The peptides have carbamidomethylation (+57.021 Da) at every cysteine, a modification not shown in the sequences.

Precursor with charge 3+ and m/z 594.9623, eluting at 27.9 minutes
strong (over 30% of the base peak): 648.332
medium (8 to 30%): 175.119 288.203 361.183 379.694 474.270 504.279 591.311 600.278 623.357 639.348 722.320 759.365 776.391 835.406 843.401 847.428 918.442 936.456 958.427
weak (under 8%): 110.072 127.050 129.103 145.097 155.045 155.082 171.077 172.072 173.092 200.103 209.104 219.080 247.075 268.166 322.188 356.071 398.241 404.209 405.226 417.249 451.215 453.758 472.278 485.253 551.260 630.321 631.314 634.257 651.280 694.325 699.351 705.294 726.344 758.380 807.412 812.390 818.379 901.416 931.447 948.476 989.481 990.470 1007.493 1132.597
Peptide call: GNDNIHALTAQGSSELR (confidence 99%)
Elemental formula: C72H119N25O28 | Calculated monoisotopic mass: 1781.8656 Da | Precursor mass error: -0.3 ppm | Explained intensity: 69% | Source protein: Ficolin-1 (FCN1, O00602) | Position in protein: 189-205 | Organism: Homo sapiens | Neutral mass: 1781.865 Da
Peak labels:
- 110.072: imm H
- 145.097: int TA-CO
- 155.045: b2-NH3
- 155.082: int TA-H2O
- 172.072: b2
- 173.092: int TA
- 175.119: y1
- 200.103: int AQ
- 209.104: int HA
- 288.203: y2
- 322.188: int IHA
- 379.694: y7-H2O^2
- 417.249: y3
- 504.279: y4
- 591.311: y5
- 630.321: y6-H2O
- 634.257: b6-NH3
- 648.332: y6
- 651.280: b6
- 694.325: a7
- 705.294: b7-NH3
- 722.320: b7
- 758.380: y7-H2O
- 759.365: y7-NH3
- 776.391: y7
- 807.412: a8
- 818.379: b8-NH3
- 835.406: b8
- 847.428: y8
- 918.442: b9-H2O
- 931.447: y9-NH3
- 936.456: b9
- 948.476: y9
- 989.481: b10-H2O
- 990.470: b10-NH3
- 1007.493: b10
- 1132.597: y11

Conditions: Organism of origin: Homo sapiens. Ion dissociation was performed by HCD.